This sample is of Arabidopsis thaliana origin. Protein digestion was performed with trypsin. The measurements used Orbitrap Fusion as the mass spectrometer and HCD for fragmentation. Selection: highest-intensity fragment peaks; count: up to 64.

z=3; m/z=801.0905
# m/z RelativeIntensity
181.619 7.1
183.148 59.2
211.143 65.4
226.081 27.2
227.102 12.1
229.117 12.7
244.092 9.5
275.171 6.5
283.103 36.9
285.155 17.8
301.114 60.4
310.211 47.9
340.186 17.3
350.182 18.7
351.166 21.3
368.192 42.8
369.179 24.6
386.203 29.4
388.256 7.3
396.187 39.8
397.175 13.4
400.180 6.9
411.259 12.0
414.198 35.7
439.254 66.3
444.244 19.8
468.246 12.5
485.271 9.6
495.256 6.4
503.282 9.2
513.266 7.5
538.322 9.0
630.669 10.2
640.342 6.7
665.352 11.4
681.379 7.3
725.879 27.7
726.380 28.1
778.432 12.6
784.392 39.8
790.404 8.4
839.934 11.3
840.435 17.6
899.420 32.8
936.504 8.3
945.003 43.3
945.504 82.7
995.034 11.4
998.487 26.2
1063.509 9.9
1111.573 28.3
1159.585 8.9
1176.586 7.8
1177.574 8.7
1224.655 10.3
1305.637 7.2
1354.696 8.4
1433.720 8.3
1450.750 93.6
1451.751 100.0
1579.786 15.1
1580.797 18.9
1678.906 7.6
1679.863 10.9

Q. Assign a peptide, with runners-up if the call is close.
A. ENGLVPIVEPEILVDGSHDIQK
Reliability: very strong
Close rivals: -

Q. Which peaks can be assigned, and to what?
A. y13 iso1 = 1451.75; y13 = 1450.75; y17++ iso1 = 945.50; internal-PIVE = 439.25; internal-PI = 211.14; b3 = 301.11; internal-PI-CO = 183.15; internal-LVP = 310.21; y17++ = 945.00; y7 = 784.39; b4-H2O = 396.19; b3-H2O = 283.10; b4 = 414.20; y8 = 899.42; a4 = 386.20; y10 = 1111.57; y13++ iso1 = 726.38; y13++ = 725.88; b2-H2O = 226.08; y9 = 998.49; y14 iso1 = 1580.80; internal-NGL = 285.16; y15++ iso1 = 840.44; internal-PEI = 340.19; y14 = 1579.79; b4-NH3 = 397.18; internal-VE = 229.12; internal-EP = 227.10; internal-PIVEPE = 665.35; y15++ = 839.93; y11 = 1224.66; y4-H2O = 485.27; b2 = 244.09; y4 = 503.28; y14++ = 790.40; y13-NH3 = 1433.72; b5 = 513.27; y3 = 388.26; y5 = 640.34; y2 = 275.17; b5-H2O = 495.26

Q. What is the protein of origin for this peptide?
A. Fructose-bisphosphate aldolase 6, cytosolic (FBA6, Q9SJQ9), residues 175 to 196; number of other genes with the same peptide: 3.

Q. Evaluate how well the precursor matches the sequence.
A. We calculate m/z 801.0918, so the error is -1.7 ppm.